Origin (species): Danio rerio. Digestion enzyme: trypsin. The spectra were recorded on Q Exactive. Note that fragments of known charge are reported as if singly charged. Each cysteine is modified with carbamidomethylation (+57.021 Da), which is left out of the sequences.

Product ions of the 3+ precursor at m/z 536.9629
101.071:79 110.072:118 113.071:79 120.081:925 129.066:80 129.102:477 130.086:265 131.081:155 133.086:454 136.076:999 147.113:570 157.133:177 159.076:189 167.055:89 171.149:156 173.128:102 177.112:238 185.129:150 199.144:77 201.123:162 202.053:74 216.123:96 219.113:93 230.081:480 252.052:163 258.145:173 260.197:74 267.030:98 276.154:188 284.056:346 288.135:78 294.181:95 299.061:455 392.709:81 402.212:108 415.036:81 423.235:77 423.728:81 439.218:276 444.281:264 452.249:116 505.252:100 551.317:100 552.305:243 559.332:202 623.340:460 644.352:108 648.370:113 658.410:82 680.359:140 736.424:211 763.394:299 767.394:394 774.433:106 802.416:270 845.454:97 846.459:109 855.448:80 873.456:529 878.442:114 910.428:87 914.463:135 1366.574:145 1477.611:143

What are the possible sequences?
PARVYGTGALALYEK
Est. probability: 0.99

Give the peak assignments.
Imm-Y 136.076 | y1 147.113 | b9 873.456 | y1-H2O 129.102 | y5 623.340 | y3 439.218 | b8 802.416 | y1-NH3 130.086 | y4 552.305 | y6 736.424 | y2 276.154 | y2-H2O 258.145 | b6 644.352 | b8-H2O(2+) 392.709 | b9-H2O 855.448

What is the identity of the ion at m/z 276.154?
Peak m/z 276.154 -> y2: the last 2 residues (EK), charge 1+.

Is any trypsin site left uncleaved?
Missed cleavage count: 1; located after R3.

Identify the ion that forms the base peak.
m/z: 136.076 | Ion: Imm-Y | Description: the immonium ion of tyrosine